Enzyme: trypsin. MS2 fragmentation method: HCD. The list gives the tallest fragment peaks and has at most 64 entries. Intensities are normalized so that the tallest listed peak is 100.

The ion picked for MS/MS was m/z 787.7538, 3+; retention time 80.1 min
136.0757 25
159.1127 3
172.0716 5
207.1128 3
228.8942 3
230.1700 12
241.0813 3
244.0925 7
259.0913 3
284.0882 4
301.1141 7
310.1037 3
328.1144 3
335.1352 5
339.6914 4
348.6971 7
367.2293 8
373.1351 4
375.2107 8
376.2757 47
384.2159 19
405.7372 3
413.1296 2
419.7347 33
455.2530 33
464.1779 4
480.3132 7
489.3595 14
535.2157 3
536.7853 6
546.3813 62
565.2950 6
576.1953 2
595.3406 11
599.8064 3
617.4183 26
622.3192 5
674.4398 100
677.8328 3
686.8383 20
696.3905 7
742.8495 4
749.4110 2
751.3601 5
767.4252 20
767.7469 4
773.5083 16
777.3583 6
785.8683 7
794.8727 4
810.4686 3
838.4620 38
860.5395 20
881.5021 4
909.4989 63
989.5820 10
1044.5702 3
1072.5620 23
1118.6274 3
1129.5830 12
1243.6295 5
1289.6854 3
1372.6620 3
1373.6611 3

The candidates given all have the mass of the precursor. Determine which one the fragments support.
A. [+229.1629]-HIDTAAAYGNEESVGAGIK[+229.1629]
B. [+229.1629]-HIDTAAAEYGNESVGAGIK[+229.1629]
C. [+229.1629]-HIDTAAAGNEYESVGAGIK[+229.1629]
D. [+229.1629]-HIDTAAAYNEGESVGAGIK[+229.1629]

Selected: A, [+229.1629]-HIDTAAAYGNEESVGAGIK[+229.1629]. Matched b and y ions stand at 31 for A, 23 for B, 23 for C and 26 for D.

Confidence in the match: very high
Assigned peaks: 376.28 [y1 +K[+229.1629]], 489.36 [y2 +I], 546.38 [y3 +G], 617.42 [y4 +A], 674.44 [y5 +G], 773.51 [y6 +V], 860.54 [y7 +S], 989.58 [y8 +E], 1118.63 [y9 +E], 1289.69 [y11 +GN], 367.23 [b1 +[+229.1629]-H], 480.31 [b2 +I], 595.34 [b3 +D], 696.39 [b4 +T], 348.70 [b4++], 767.43 [b5 +A], 384.22 [b5++], 838.46 [b6 +A], 419.73 [b6++], 909.50 [b7 +A], 455.25 [b7++], 1072.56 [b8 +Y], 536.79 [b8++], 1129.58 [b9 +G], 565.30 [b9++], 1243.63 [b10 +N], 622.32 [b10++], 1372.66 [b11 +E], 686.84 [b11++], 751.36 [b12++ +E], 794.87 [b13++ +S], 339.69 [b4-H2O++], 749.41 [b5-H2O], 375.21 [b5-H2O++], 677.83 [b11-H2O++], 742.85 [b12-NH3++], 785.87 [b13-H2O++], 810.47 [a6], 881.50 [a7], 1044.57 [a8], 172.07 [int(GN)], 241.08 [int(EE-H2O)], 244.09 [int(NE)], 259.09 [int(EE)], 301.11 [int(GNE)], 335.14 [int(YGN)], 373.14 [int(NEE)], 464.18 [int(YGNE)], 136.08 [imm(Y)], 230.17 [intact tag], 1373.66 [b11 iso1]